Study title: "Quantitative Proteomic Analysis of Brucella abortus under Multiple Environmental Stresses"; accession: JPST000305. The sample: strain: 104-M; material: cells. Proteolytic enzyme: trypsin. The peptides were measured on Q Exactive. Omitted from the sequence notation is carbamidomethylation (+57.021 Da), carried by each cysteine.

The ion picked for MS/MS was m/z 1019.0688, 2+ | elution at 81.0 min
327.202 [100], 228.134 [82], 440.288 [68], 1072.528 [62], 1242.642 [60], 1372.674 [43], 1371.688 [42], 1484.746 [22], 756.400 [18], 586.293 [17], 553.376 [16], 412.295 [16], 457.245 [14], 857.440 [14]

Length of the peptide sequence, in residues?
It contains 18 residues.

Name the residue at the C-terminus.
K = lysine.

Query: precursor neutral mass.
Taking the proton mass 1.00728 off the m/z and then multiplying by 2 gives 2036.123 Da.

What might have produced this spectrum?
INVLLLEGISQTAVEYFK (99%)

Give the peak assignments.
b2 (228.134) | b3 (327.202) | a4 (412.295) | b4 (440.288) | y3 (457.245) | b5 (553.376) | y4 (586.293) | y6 (756.400) | y7 (857.440) | y9 (1072.528) | y11 (1242.642) | y12 (1371.688) | y13 (1484.746)

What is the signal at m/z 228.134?
m/z 228.134 represents b2, namely the first 2 residues (IN), charge 1+.

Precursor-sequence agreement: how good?
The theoretical value, m/z 1019.0670, yields a relative error of +1.8 ppm.

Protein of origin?
D-3-phosphoglycerate dehydrogenase (serA-2, Q577L4), residues 12 to 29.

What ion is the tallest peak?
That peak, m/z 327.202, is b3: the first 3 residues (INV), charge 1+.